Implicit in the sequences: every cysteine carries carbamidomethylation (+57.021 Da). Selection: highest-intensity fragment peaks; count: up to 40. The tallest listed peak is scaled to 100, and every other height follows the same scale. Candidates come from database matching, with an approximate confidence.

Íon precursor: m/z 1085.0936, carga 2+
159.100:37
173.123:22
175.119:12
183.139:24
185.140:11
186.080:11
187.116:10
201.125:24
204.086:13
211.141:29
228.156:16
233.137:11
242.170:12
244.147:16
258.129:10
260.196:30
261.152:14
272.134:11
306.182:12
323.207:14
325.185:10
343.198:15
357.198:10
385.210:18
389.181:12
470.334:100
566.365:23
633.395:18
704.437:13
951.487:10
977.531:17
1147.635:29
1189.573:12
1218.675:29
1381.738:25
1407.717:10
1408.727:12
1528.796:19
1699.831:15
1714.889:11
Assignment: VKDLGQFYAGLSGEAYPIIK
Match probability: 99%
PTMs: none
Calculated monoisotopic mass: 2168.1518 Da
Source protein: EPM2A-interacting protein 1 (Epm2aip1, Q8VEH5)
Residues: 523-542
Stretches of unproven order: V1-D3, L4-Q6, G10-L11, S12-E14, P17-I18, I19-K20
Ions assigned:
201.125,internal LS
211.141,b2-17
260.196,y2
325.185,b3-18
343.198,b3
470.334,y4
633.395,y5
704.437,y6
951.487,b8
977.531,y9
1147.635,y11
1218.675,y12
1381.738,y13
1528.796,y14
1699.831,b16

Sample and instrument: Organism of origin: Mus musculus. Sample details: extract: anti-Kv1.2 immunoprecipitate (CHAPS-solubilised). Digestion enzyme: trypsin. Measured on Q Exactive.